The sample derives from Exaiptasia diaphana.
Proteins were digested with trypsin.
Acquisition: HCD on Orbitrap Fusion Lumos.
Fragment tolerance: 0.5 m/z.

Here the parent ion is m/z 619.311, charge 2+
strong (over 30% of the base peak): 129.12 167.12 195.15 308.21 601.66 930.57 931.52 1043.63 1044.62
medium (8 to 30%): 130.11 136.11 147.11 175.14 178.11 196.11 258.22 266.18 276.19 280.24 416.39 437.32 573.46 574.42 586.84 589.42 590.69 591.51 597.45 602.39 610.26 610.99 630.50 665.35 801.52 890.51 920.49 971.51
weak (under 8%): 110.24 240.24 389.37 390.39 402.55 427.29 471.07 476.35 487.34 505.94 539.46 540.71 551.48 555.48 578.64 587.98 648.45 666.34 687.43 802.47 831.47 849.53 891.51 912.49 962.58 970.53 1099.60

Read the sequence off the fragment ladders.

The precursor m/z of 619.311 at charge 2+ translates to a neutral mass of 1236.607 Da.

The y ions, taken from the C-terminus, build up from water plus a proton (19.018):
y1 147.11: +128.09 = K/Q
y2 276.19: +129.08 = E
y3 389.37: +113.18 = L/I
y4 476.35: +86.98 = S
y5 573.46: +97.11 = P
y6 687.43: +113.97 = N
y7 801.52: +114.09 = N
y8 930.57: +129.05 = E
y9 1043.63: +113.06 = L/I
Remaining mass between the last y ion and MH+: 193.98 = a gap that may be G + H, or P + P (this step gives no order)

b series from the N-terminal end, starting value H+ (1.007):
b2 195.15: +194.14 = a gap that may be G + H, or P + P (this step gives no order)
b3 308.21: +113.06 = L/I
b4 437.32: +129.11 = E
b6 665.35: +228.03 = a gap that may be D + L/I, or E + V, or M + P, or N + N (this step gives no order)
b8 849.53: +184.18 = a gap that may be A + L/I, or P + S (this step gives no order)
b9 962.58: +113.05 = L/I
What remains between the final b ion and the whole peptide (MH+, less water)? 257.02 = a gap that may be A + W, or C(+57.02) + P, or E + K/Q, or R + T (this step gives no order)

Partial sequence: [194.14 Da]LENNPSLE(K/Q). Read L as L or I.

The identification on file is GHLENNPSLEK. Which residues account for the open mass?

The gap of 194.14 is GH, calculated 194.080.
Peptide mass: 1236.610 Da (calculated).

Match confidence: 0.99
Ions assigned: 110.24 Imm-H | 129.12 y1-H2O | 147.11 y1 | 167.12 a2 | 178.11 b2-NH3 | 195.15 b2 | 258.22 y2-H2O | 276.19 y2 | 280.24 a3 | 308.21 b3 | 389.37 y3 | 437.32 b4 | 476.35 y4 | 555.48 y5-H2O | 573.46 y5 | 574.42 y5 M+1 | 610.26 prec-H2O(2+) | 648.45 b6-NH3 | 665.35 b6 | 666.34 b6 M+1 | 687.43 y6 | 801.52 y7 | 802.47 y7 M+1 | 831.47 b8-H2O | 849.53 b8 | 912.49 y8-H2O | 930.57 y8 | 962.58 b9 | 1043.63 y9 | 1044.62 y9 M+1